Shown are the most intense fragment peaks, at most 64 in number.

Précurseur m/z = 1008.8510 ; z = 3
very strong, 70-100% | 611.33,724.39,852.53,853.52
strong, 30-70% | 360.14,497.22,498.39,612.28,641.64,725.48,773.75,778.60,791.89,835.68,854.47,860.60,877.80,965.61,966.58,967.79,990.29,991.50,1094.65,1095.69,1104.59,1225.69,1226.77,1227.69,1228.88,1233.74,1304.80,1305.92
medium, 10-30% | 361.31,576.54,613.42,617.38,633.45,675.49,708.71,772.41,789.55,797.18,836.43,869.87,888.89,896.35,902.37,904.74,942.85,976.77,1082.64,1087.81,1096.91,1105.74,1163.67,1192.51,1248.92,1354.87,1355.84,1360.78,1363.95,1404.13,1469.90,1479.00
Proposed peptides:
* KALQEAHQQTLDDLQAEEDK[Carboxymethyl]VNTLTK, probability 70%
* other, probability 30%
Observed mass: 3023.531 Da
Fragment matches:
576.54  y5
675.49  y6
976.77  y8
773.75  y13²⁺
1192.51  y20²⁺
942.85  y24³⁺
778.60  b7
860.60  b15²⁺
896.35  b16²⁺
1082.64  b19²⁺
888.89  y15²⁺ or b23³⁺

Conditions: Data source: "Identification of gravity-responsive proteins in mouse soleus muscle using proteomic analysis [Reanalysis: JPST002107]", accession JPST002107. The sample is from Mus musculus. Enzyme: trypsin. Precursors were fragmented using CID; instrument: LTQ Orbitrap Elite. The fragment scans are low resolution (about ±0.5 m/z).